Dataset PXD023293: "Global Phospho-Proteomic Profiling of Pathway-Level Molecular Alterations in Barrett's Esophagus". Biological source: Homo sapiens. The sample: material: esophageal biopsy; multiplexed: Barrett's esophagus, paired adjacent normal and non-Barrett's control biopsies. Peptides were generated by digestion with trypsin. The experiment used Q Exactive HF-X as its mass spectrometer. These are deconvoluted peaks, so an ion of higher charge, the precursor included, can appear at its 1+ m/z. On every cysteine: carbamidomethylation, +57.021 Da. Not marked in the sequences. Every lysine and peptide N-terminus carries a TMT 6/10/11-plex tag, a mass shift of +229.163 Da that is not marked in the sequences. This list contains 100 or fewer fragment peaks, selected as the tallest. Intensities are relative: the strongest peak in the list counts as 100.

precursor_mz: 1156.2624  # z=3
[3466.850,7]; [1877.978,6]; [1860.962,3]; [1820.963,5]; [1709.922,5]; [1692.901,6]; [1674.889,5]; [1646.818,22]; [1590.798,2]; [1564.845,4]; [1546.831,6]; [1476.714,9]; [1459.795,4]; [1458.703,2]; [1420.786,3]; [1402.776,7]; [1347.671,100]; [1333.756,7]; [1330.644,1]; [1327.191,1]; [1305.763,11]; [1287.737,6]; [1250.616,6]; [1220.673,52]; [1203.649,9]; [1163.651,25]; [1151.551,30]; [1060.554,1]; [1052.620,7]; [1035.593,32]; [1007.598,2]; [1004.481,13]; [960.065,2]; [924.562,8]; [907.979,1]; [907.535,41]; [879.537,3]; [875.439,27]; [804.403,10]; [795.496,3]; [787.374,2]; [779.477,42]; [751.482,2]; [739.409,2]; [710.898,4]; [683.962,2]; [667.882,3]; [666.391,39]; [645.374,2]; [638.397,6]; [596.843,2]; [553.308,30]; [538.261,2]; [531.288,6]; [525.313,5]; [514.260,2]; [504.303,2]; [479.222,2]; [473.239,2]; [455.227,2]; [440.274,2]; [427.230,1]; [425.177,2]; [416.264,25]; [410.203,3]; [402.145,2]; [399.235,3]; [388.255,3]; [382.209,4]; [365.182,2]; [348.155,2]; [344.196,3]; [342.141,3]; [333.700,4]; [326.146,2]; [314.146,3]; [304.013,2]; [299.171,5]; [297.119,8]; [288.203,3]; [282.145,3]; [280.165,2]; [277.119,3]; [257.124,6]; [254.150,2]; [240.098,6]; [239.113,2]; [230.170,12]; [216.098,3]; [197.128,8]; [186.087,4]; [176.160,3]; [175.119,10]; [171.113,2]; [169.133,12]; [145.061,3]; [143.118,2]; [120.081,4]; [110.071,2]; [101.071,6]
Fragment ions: 175.119: y1, 288.203: y2, 416.264: y3, 531.288: y4, 804.403: y6, 875.439: y7, 1004.481: y8, 1151.551: y9, 1250.616: y10, 1347.671: y11, 1476.714: y12, 1646.818: y14, 553.308: b2, 666.391: b3, 333.700: b3++, 779.477: b4, 907.535: b5, 1035.593: b6, 1163.651: b7, 1220.673: b8, 1333.756: b9, 1420.786: b10, 710.898: b10++, 739.409: b11++, 1564.845: b12, 1692.901: b13, 1820.963: b14, 1877.978: b15, 1060.554: b17++, 399.235: y3-NH3, 514.260: y4-NH3, 787.374: y6-NH3, 1330.644: y11-NH3, 1458.703: y12-H2O, 1203.649: b8-NH3, 1402.776: b10-H2O, 1459.795: b11-H2O, 1546.831: b12-H2O, 1674.889: b13-H2O, 1860.962: b15-NH3, 388.255: a1, 525.313: a2, 638.397: a3, 751.482: a4, 879.537: a5, 1007.598: a6, 1305.763: a9, 143.118: internal-GL-CO, 145.061: internal-SG, 169.133: internal-PV-CO, 171.113: internal-GL, 186.087: internal-QG, 197.128: internal-PV, 216.098: internal-SQ, 257.124: internal-QQ, 277.119: internal-FE, 299.171: internal-QGL, 314.146: internal-QQG, 344.196: internal-PVF, 348.155: internal-FEA, 427.230: internal-QQGL, 473.239: internal-EPVF, 101.071: imm. Q, 110.071: imm. H, 120.081: imm. F, 230.170: intact tag
Top hit: WHLLQQQGLSGSQQGLEPVFEACLDQLR - 0.99
Formula: C150[13C]4H241N42[15N]O46S
Precursor mass error: -0.4 ppm
Intensity explained: 87%
Bonds covered: 25 of 27
Protein match: Keratin, type II cytoskeletal 78 (KRT78, Q8N1N4)
Position in protein: 143-170
Species: Homo sapiens
Precursor neutral mass: 3465.765 Da